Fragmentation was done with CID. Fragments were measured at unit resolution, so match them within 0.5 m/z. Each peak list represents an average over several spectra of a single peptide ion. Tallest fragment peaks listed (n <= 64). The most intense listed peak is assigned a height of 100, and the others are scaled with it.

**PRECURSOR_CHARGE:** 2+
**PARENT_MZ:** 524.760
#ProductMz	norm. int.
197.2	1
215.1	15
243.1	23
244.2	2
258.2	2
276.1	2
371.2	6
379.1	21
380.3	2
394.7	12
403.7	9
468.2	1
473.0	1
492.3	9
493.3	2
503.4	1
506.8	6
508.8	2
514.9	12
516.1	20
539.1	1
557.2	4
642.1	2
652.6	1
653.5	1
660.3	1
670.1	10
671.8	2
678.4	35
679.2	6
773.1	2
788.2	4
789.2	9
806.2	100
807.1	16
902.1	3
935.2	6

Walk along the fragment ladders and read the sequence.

The 2+ precursor at m/z 524.760 corresponds to a neutral mass of 1047.505 Da.

In the y series, reading runs from the C-terminus and begins at water plus a proton (19.018):
y2 276.1: +257.1 = perhaps A + W, or E + K/Q, or R + T (order unknown)
y3 379.1: +103.0 = C
y4 492.3: +113.2 = L/I
y5 678.4: +186.1 = W
y6 806.2: +127.8 = K/Q
y7 935.2: +129.0 = E
Step from the last y ion to MH+: 113.3 = L/I

Beginning at a proton (1.007), read the b ions from the N-terminus:
b2 243.1: +242.1 = perhaps E + L/I, or K/Q + N (order unknown)
b3 371.2: +128.1 = K/Q
b4 557.2: +186.0 = W
b5 670.1: +112.9 = L/I
b6 773.1: +103.0 = C
b7 902.1: +129.0 = E
Taking water and the last b ion from MH+ leaves 128.4 = K/Q

matched_peptide = LEQWLCEK; calculated_mass = 1047.506 Da. The masses do not tell L from I or K from Q, so that choice is not read from the ladders.

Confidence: 99%
Marked peaks: 276.1 is y2; 379.1 is y3; 492.3 is y4; 678.4 is y5; 806.2 is y6; 403.7 is y6 2+; 935.2 is y7; 243.1 is b2; 371.2 is b3; 557.2 is b4; 670.1 is b5; 773.1 is b6; 902.1 is b7; 258.2 is y2-H2O; 788.2 is y6-H2O; 789.2 is y6-NH3; 394.7 is y6-H2O 2+; 215.1 is a2; 380.3 is y3 isotope; 493.3 is y4 isotope; 807.1 is y6 isotope